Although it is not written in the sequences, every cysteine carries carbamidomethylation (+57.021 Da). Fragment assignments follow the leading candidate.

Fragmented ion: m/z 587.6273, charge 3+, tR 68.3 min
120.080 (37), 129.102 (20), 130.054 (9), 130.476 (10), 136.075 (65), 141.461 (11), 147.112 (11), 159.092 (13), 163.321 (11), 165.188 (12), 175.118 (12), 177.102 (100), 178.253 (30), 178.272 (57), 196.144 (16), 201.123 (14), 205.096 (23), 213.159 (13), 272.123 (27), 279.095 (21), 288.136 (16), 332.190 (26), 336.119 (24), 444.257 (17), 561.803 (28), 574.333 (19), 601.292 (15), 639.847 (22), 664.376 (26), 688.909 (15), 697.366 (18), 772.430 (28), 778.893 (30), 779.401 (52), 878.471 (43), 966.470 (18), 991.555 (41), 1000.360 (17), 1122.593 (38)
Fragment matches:
| m/z | ion |
|---|---|
| 147.112 | y1 |
| 332.190 | y3 |
| 664.376 | y6 |
| 779.401 | y7 |
| 878.471 | y8 |
| 991.555 | y9 |
| 1122.593 | y10 |
| 561.803 | y10++ |
| 639.847 | y12++ |
| 697.366 | y13++ |
| 778.893 | y14++ |
| 205.096 | b2 |
| 129.102 | y1-H2O |
| 177.102 | a2 |
| 213.159 | int. LV |
| 272.123 | int. DGV |
| 279.095 | int. YD |
| 288.136 | int. GVM |
| 336.119 | int. YDG |
| 120.080 | F immonium |
| 136.075 | Y immonium |
Candidates, best first:
* GFYDGVMLVDGFKGQK [99%]
Mods: none | Chemical formula: C81H121N19O23S | Calculated mass: 1759.8603 Da | Backbone bonds with an ion: 10 of 15 | Protein's organism: Mus musculus | Stretches of unproven order: G1-F2, G5-V6, G11-K13, G14-Q15

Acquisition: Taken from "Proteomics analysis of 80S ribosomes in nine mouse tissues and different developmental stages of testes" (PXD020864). Derived from Mus musculus. Recorded for this sample: material: liver; time: adult; extract: 80S ribosome (monosome) proteins. Cleaved with trypsin. Spectra were recorded on Orbitrap Fusion Lumos using HCD fragmentation.